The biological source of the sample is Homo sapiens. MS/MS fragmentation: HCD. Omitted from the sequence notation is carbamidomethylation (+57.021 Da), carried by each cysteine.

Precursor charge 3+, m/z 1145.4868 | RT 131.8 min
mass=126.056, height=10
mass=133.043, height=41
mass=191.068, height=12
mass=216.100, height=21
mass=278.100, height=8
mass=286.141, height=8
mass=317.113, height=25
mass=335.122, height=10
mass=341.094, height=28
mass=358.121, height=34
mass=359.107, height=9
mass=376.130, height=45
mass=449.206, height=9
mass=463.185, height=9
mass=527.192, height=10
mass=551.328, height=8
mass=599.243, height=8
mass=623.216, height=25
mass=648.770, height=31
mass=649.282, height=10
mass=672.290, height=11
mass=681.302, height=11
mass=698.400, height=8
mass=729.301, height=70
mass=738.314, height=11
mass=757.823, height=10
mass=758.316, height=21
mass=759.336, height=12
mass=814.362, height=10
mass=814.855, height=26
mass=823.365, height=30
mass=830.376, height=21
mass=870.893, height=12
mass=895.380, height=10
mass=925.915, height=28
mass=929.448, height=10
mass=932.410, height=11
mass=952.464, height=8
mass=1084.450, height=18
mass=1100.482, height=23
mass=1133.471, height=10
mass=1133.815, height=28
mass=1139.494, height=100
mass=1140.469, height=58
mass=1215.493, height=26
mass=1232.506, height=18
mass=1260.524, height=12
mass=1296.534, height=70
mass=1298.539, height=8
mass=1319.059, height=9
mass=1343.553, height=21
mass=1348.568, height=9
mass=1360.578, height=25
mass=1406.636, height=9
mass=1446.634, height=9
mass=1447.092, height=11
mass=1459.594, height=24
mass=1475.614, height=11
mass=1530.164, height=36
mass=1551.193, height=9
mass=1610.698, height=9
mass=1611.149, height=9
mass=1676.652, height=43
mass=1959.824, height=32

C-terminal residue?
Aspartate (D).

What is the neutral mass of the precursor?
Mass (neutral) 3433.439 Da, computed as (m/z − 1.00728) × 3.

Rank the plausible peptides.
QSCPAGERCSVQN[+0.9840]GLLGCYPDRFGTCQGSGD (98%)

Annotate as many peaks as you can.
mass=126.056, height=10 ?
mass=133.043, height=41 imm(C(cam))
mass=191.068, height=12 y2
mass=216.100, height=21 b2
mass=278.100, height=8 y3
mass=286.141, height=8 N[+0.9840]GL internal
mass=317.113, height=25 y4-18
mass=335.122, height=10 y4
mass=341.094, height=28 ?
mass=358.121, height=34 b3-18
mass=359.107, height=9 b3-17
mass=376.130, height=45 b3
mass=449.206, height=9 ?
mass=463.185, height=9 y5
mass=527.192, height=10 b5-17
mass=551.328, height=8 ?
mass=599.243, height=8 ?
mass=623.216, height=25 y6
mass=648.770, height=31 y12^2+
mass=649.282, height=10 ?
mass=672.290, height=11 b12-17^2+
mass=681.302, height=11 ?
mass=698.400, height=8 ?
mass=729.301, height=70 b13-18^2+
mass=738.314, height=11 b13^2+
mass=757.823, height=10 b14-18^2+
mass=758.316, height=21 b14-17^2+
mass=759.336, height=12 ?
mass=814.362, height=10 b15-18^2+
mass=814.855, height=26 b15-17^2+
mass=823.365, height=30 b15^2+
mass=830.376, height=21 ?
mass=870.893, height=12 b16-18^2+
mass=895.380, height=10 y16^2+
mass=925.915, height=28 ?
mass=929.448, height=10 ?
mass=932.410, height=11 ?
mass=952.464, height=8 ?
mass=1084.450, height=18 y10
mass=1100.482, height=23 ?
mass=1133.471, height=10 b10
mass=1133.815, height=28 ?
mass=1139.494, height=100 precursor-18^3+
mass=1140.469, height=58 ?
mass=1215.493, height=26 b11-17
mass=1232.506, height=18 b11
mass=1260.524, height=12 ?
mass=1296.534, height=70 y12
mass=1298.539, height=8 ?
mass=1319.059, height=9 b23-17^2+
mass=1343.553, height=21 b12-17
mass=1348.568, height=9 ?
mass=1360.578, height=25 b12
mass=1406.636, height=9 b25^2+
mass=1446.634, height=9 ?
mass=1447.092, height=11 ?
mass=1459.594, height=24 y13
mass=1475.614, height=11 b13
mass=1530.164, height=36 y28^2+
mass=1551.193, height=9 ?
mass=1610.698, height=9 ?
mass=1611.149, height=9 ?
mass=1676.652, height=43 y15
mass=1959.824, height=32 y18

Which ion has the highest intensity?
You are looking at precursor-18^3+ at m/z 1139.494, which corresponds to the whole peptide after loss of water.